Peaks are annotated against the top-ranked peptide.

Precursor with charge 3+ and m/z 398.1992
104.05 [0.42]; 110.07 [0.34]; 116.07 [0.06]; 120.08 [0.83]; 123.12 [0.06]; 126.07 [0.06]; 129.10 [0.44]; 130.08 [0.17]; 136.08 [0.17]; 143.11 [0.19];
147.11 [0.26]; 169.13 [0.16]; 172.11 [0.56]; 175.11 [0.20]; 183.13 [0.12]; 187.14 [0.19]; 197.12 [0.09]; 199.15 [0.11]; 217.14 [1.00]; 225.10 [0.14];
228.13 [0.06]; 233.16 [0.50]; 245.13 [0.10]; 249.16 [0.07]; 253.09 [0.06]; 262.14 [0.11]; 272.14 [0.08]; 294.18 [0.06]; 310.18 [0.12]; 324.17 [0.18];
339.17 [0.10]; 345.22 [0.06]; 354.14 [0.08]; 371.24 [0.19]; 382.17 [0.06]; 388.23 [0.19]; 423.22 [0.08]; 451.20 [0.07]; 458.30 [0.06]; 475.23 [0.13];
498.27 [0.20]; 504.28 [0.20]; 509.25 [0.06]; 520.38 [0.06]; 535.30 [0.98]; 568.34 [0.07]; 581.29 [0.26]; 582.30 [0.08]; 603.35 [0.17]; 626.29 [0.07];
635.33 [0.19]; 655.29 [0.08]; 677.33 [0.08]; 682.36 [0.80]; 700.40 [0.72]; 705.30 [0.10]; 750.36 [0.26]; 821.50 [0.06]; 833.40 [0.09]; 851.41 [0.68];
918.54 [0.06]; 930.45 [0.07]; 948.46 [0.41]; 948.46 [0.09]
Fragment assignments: 147.11 y1 +K; 294.18 y2 +F; 498.27 y4 +FG; 635.33 y5 +H; 750.36 y6 +D; 851.41 y7 +T; 948.46 y8 +P; 245.13 b2 +ML; 833.40 y7-H2O; 930.45 y8-H2O; 217.14 a2; 354.14 internal-TDH; 451.20 internal-PTDH; 104.05 immonium M; 110.07 immonium H; 120.08 immonium F
Proposed peptide: MLPTDHFGFK 99%
Modified residues: none | Backbone bonds with an ion: 7 of 9 | Precursor neutral mass: 1191.576 Da | Termini: one end was not made by the enzyme | Residues the ladder does not order: M1-L2, F7-G8

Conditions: Enzymatic digestion was performed using trypsin.